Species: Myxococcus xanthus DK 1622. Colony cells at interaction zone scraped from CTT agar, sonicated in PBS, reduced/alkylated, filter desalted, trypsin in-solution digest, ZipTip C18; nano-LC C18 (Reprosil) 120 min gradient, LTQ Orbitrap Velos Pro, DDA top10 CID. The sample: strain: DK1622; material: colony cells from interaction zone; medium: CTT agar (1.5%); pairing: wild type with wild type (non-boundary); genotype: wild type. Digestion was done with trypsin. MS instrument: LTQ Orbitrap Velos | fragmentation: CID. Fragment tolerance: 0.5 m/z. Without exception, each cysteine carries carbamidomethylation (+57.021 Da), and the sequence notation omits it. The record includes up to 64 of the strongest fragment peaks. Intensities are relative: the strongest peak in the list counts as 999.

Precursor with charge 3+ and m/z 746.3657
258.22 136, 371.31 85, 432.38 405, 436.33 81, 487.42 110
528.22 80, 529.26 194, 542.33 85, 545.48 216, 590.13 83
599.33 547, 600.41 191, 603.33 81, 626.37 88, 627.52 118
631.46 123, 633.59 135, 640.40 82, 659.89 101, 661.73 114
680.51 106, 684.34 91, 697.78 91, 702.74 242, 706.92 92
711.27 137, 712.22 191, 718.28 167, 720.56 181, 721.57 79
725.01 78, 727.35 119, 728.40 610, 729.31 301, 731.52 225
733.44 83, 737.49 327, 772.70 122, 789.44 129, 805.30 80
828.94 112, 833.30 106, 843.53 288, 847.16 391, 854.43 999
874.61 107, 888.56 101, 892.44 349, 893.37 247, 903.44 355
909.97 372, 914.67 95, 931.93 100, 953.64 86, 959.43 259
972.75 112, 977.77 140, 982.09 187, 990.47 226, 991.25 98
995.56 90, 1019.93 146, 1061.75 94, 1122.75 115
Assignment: AWLDDSSAIYSNAANILGVEK [probable]
Modified residues: none
Molecular formula: C99H153N25O34
Theoretical neutral mass: 2236.1012 Da
Precursor error: -11.6 ppm
Explained intensity: 26%
Backbone bonds with an ion: 10 of 20
From protein: Outer membrane protein P1 (MXAN_7040, Q1CWS0)
Location: 39-59
Species: Myxococcus xanthus
Precursor neutral mass: 2236.075 Da
Specificity: one end was not made by the enzyme
Order not shown by the fragments: A1-W2, D4-I9, S11-N12, N15-I16, V19-K21
Marked peaks:
ion	m/z
b2+	258.22
b3+	371.31
y4+	432.38
y5+	545.48
b14++	733.44
y7+	772.70
y8+	843.53
b16++	847.16
b17++	903.44
y9+	914.67
b18++	931.93
b9+	959.43
b19-H2O++	972.75
y19++	990.47
b10+	1122.75